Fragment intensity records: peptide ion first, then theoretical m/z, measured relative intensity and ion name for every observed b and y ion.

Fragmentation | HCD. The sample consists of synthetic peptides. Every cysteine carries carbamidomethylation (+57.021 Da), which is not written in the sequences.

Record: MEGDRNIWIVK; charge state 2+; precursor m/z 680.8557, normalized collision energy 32
m/z 1229.66 I 2 = y(10)+
m/z 1214.60 I 39 = b(10)+
m/z 1115.53 I 95 = b(9)+
m/z 1100.62 I 6 = y(9)+
m/z 1002.45 I 100 = b(8)+
m/z 928.57 I 3 = y(7)+
m/z 816.37 I 63 = b(7)+
m/z 772.47 I 2 = y(6)+
m/z 703.28 I 8 = b(6)+
m/z 615.34 I 2 = y(10)++
m/z 607.80 I 4 = b(10)++
m/z 589.24 I 3 = b(5)+
m/z 558.27 I 16 = b(9)++
m/z 550.81 I 18 = y(9)++
m/z 545.34 I 11 = y(4)+
m/z 501.73 I 43 = b(8)++
m/z 464.79 I 9 = y(7)++
m/z 433.14 I 2 = b(4)+
m/z 408.69 I 10 = b(7)++
m/z 359.27 I 19 = y(3)+
m/z 318.11 I 1 = b(3)+
m/z 261.09 I 11 = b(2)+
m/z 246.18 I 85 = y(2)+
m/z 147.11 I 80 = y(1)+

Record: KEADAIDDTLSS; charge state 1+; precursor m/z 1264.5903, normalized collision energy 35
m/z 1159.55 I 19 = b(11)+
m/z 1072.52 I 34 = b(10)+
m/z 959.43 I 36 = b(9)+
m/z 858.38 I 63 = b(8)+
m/z 821.39 I 3 = y(8)+
m/z 750.35 I 1 = y(7)+
m/z 743.36 I 79 = b(7)+
m/z 628.33 I 100 = b(6)+
m/z 515.25 I 72 = b(5)+
m/z 444.21 I 78 = b(4)+
m/z 407.21 I 1 = y(4)+
m/z 329.18 I 40 = b(3)+
m/z 306.17 I 1 = y(3)+
m/z 258.14 I 23 = b(2)+
m/z 193.08 I 2 = y(2)+

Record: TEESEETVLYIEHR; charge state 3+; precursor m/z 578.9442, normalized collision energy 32
m/z 1375.69 I 2 = y(11)+
m/z 1159.61 I 10 = y(9)+
m/z 1030.57 I 26 = y(8)+
m/z 929.52 I 27 = y(7)+
m/z 830.45 I 88 = y(6)+
m/z 752.87 I 10 = y(12)++
m/z 717.37 I 100 = y(5)+
m/z 705.26 I 2 = b(6)+
m/z 688.35 I 11 = y(11)++
m/z 580.31 I 10 = y(9)++
m/z 576.21 I 3 = b(5)+
m/z 554.30 I 50 = y(4)+
m/z 447.17 I 4 = b(4)+
m/z 441.22 I 29 = y(3)+
m/z 415.73 I 11 = y(6)++
m/z 360.14 I 8 = b(3)+
m/z 359.19 I 5 = y(5)++
m/z 312.18 I 26 = y(2)+
m/z 231.10 I 49 = b(2)+
m/z 175.12 I 22 = y(1)+

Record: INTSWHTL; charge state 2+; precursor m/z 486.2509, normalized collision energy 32
m/z 858.41 I 77 = y(7)+
m/z 840.40 I 47 = b(7)+
m/z 744.37 I 69 = y(6)+
m/z 643.32 I 28 = y(5)+
m/z 556.29 I 28 = y(4)+
m/z 420.70 I 16 = b(7)++
m/z 370.21 I 100 = y(3)+
m/z 329.18 I 8 = b(3)+
m/z 233.15 I 20 = y(2)+
m/z 228.13 I 74 = b(2)+
m/z 132.10 I 27 = y(1)+